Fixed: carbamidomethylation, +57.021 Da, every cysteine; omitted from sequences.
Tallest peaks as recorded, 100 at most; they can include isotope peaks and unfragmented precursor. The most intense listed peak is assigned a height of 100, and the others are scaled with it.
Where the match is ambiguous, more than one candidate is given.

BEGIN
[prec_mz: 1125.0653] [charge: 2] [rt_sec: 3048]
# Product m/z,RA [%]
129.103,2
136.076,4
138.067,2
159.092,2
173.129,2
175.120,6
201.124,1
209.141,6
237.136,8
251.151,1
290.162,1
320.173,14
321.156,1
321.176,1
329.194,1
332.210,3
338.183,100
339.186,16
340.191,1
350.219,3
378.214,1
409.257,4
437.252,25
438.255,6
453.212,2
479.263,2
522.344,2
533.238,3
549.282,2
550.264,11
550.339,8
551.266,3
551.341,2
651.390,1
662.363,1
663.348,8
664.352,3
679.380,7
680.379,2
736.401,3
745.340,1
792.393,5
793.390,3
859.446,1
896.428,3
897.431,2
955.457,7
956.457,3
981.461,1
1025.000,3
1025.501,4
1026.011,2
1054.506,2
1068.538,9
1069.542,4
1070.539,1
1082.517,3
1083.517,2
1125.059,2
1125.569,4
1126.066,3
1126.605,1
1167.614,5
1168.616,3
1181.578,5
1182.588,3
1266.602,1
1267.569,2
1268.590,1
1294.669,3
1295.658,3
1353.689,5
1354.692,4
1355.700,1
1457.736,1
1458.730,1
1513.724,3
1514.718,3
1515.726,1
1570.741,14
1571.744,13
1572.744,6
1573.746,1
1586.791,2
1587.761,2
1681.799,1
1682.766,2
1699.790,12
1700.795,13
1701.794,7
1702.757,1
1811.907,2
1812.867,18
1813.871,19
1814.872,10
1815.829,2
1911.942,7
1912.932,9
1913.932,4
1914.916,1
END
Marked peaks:
175.120 y1 +R
453.212 y3 +N(deam)Y
550.264 y4 +P
663.348 y5 +L
792.393 y6 +E
955.457 y7 +Y
1068.538 y8 +L
1167.614 y9 +V
1353.689 y10 +W
1513.724 y11 +C
1570.741 y12 +G
1699.790 y13 +E
1812.867 y14 +L
1025.000 y16^2 +HV
201.124 b2 +SL
338.183 b3 +H
437.252 b4 +V
550.339 b5 +L
679.380 b6 +E
736.401 b7 +G
896.428 b8 +C
1082.517 b9 +W
1181.578 b10 +V
1294.669 b11 +L
1457.736 b12 +Y
1911.942 b16
321.156 y2-NH3
533.238 y4-NH3
1682.766 y13-NH3
320.173 b3-H2O
173.129 a2
409.257 a4
522.344 a5
1125.059 precursor^2
209.141 int HV-CO
237.136 int HV
251.151 int LH
340.191 int ELP
350.219 int LHV
479.263 int HVLE
136.076 imm(Y)
159.092 imm(W)
321.176 b3-H2O+i
339.186 b3+i
438.255 b4+i
551.266 y4+i
551.341 b5+i
664.352 y5+i
680.379 b6+i
793.390 y6+i
897.431 b8+i
956.457 y7+i
1025.501 y16^2+i
1026.011 y16^2+2i
1069.542 y8+i
1070.539 y8+2i
1083.517 b9+i
1125.569 precursor^2+i
1126.066 precursor^2+2i
1168.616 y9+i
1182.588 b10+i
1354.692 y10+i
1355.700 y10+2i
1458.730 b12+i
1514.718 y11+i
1515.726 y11+2i
1571.744 y12+i
1572.744 y12+2i
1573.746 y12+3i
1700.795 y13+i
1701.794 y13+2i
1813.871 y14+i
1814.872 y14+2i
1912.932 b16+i
1913.932 b16+2i
Peptide matches:
- SLHVLEGCWVLYELPN(deam)YR | weak

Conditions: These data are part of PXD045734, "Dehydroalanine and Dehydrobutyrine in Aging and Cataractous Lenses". Taxonomy: Homo sapiens. Experimental condition: material: lens fiber cells; extract: urea-insoluble fraction; lens region: outer nucleus. enzyme=trypsin. For these measurements the instrument was Q Exactive and fragmentation was done by HCD.